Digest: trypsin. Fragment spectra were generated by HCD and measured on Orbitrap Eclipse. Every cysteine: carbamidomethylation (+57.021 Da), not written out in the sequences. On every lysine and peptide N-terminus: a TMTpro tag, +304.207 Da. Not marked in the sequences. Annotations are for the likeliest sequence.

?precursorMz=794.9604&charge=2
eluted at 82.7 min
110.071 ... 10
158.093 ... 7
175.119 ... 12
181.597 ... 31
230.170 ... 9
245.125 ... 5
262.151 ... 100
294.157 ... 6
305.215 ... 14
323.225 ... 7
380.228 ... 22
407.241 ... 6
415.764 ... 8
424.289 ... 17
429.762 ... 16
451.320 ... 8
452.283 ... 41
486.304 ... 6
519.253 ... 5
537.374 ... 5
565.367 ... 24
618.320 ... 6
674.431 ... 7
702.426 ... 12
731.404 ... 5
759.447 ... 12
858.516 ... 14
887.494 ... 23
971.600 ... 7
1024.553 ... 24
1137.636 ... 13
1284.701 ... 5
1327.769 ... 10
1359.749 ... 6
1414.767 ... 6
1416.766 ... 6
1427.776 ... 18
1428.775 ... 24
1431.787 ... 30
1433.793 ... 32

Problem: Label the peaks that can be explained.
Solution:
y1 +R	175.119
y2 +S	262.151
y5 +AAD	519.253
y6 +V	618.320
y7 +I	731.404
y9 +GV	887.494
y10 +H	1024.553
y11 +L	1137.636
b1 +F	452.283
b2 +L	565.367
b3 +H	702.426
b4 +G	759.447
b5 +V	858.516
b6 +I	971.600
b6²⁺	486.304
b10	1327.769
y1-NH3	158.093
y2-NH3	245.125
a1	424.289
a2	537.374
a3	674.431
internal HGV	294.157
internal LHGV	407.241
immonium H	110.071
whole tag	305.215

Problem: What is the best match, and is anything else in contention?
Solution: FLHGVIVAADSR
Match probability: 0.99
Other contenders: none close

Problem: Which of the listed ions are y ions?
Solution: y1, y2, y5, y6, y7, y9, y10 and y11.